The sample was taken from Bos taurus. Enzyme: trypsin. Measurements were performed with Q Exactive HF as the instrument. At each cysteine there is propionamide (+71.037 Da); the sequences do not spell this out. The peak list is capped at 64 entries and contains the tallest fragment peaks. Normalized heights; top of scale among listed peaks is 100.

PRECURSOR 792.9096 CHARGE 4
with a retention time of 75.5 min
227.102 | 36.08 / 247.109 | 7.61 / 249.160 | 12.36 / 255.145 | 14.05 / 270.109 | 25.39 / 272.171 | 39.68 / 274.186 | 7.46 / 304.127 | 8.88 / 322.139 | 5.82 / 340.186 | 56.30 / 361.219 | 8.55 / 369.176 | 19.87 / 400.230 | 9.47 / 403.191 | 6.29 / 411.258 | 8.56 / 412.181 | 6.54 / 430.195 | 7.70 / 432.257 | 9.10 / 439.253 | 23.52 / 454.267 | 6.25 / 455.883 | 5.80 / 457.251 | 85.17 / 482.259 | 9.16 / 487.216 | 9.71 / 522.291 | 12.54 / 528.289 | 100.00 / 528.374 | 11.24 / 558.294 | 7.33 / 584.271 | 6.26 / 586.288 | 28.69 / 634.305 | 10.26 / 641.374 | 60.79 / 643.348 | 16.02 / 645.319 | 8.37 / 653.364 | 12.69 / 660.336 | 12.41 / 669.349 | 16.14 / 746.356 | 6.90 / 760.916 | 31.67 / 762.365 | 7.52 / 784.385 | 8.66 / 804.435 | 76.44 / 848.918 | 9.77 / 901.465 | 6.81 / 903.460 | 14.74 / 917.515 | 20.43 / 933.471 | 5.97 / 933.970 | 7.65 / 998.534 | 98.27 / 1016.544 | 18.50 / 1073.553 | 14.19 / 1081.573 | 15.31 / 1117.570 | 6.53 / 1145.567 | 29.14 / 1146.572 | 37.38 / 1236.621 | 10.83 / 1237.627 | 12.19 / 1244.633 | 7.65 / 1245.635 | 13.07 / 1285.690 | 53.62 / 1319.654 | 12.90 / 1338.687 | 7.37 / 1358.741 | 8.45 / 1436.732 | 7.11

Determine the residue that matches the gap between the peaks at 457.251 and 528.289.
The difference is 71.038, which corresponds to alanine (A), residue mass 71.037.

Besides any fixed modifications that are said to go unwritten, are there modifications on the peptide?
No, nothing to report.

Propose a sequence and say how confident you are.
KNEPLASYLGYTVSSATTPGDVLYIAGQPR (high, 99%)

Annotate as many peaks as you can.
272.171 y2
400.230 y3
457.251 y4
528.289 y5
641.374 y6
804.435 y7
917.515 y8
1285.690 y12
643.348 y12^2
653.364 b6
903.460 b8
1016.544 b9
1073.553 b10
1236.621 b11
669.349 b12^2
1436.732 b13
255.145 y2-17
998.534 b9-18
1319.654 b12-18
660.336 b12-18^2
933.471 b18-18^2
933.970 b18-17^2
1117.570 b22-18^2
227.102 int. EP
270.109 int. PGD
304.127 int. ASY-18
322.139 int. ASY
340.186 int. EPL
369.176 int. PGDV
482.259 int. PGDVL
645.319 int. PGDVLY
1237.627 b11+i

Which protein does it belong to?
Integrin alpha-1 (ITGA1, F1MMN6), residues 428 to 457.